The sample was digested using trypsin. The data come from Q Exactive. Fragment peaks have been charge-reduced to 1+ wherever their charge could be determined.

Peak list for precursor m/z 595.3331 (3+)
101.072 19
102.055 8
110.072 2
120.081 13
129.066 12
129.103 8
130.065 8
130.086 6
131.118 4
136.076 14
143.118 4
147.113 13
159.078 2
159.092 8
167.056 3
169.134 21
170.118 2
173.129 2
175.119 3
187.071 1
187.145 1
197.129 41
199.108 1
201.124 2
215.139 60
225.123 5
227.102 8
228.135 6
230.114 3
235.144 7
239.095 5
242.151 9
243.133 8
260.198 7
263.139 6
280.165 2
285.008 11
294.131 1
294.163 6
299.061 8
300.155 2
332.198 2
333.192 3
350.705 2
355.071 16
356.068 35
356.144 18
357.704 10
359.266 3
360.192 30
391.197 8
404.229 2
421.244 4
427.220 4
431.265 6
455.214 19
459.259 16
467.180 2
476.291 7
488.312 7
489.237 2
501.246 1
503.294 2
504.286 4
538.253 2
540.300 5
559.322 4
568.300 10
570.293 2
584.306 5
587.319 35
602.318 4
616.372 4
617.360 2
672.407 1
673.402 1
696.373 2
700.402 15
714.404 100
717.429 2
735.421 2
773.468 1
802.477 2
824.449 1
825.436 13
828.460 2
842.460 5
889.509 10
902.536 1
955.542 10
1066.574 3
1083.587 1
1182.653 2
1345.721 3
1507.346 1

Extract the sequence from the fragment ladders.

Converting the precursor at m/z 595.3331 (3+) to neutral mass gives 1782.977 Da.

The y ladder begins at 19.018 (water plus a proton) and is read from the C-terminus:
y1 147.113: +128.095 = K
y2 260.198: +113.085 = L/I
y3 359.266: +99.068 = V
y4 488.312: +129.046 = E
y5 617.360: +129.048 = E
y6 714.404: +97.044 = P
y7 842.460: +128.056 = Q
y8 955.542: +113.082 = L/I
y9 1083.587: +128.045 = Q
y10 1182.653: +99.066 = V
y11 1345.721: +163.068 = Y
The last y ion falls 438.26 short of MH+, which corresponds to an unassigned stretch

From the N-terminus, the b series, with one proton (1.007) as its origin:
b2 243.133: +242.126 = a gap that fits E + L/I, or K + N (order open)
b 602.318: +359.185 = an unassigned stretch

The complement of y 1345.721 lies 196.14 from b 243.133: a gap that fits P + V (order open)

Sequence with mass gaps: (242.126 Da)(196.14 Da)YVQLQPEEVLK. Each L may be isoleucine.

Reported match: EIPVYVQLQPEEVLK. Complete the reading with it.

Gap 242.126 -> EI (242.127)
Gap 196.14 -> PV (196.121)
Its calculated mass is 1782.977 Da, and the precursor gives 1782.977.

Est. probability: 99%
Fragment matches:
imm. Q 101.072
a1 102.055
y1-H2O 129.103
y1-NH3 130.086
imm. Y 136.076
y1 147.113
a2 215.139
b2-H2O 225.123
b2 243.133
y2 260.198
int PEE 356.144
y6++ 357.704
y3 359.266
int PVY 360.192
int YVQ 391.197
b4-H2O 421.244
int PEEV 455.214
int PVYV 459.259
y4 488.312
int PEEVL 568.300
b5-H2O 584.306
int PVYVQ 587.319
b5 602.318
y5 617.360
int PVYVQL 700.402
y6 714.404
y7-H2O 824.449
y7-NH3 825.436
y7 842.460
y8 955.542
y9-NH3 1066.574
y9 1083.587
y10 1182.653
y11 1345.721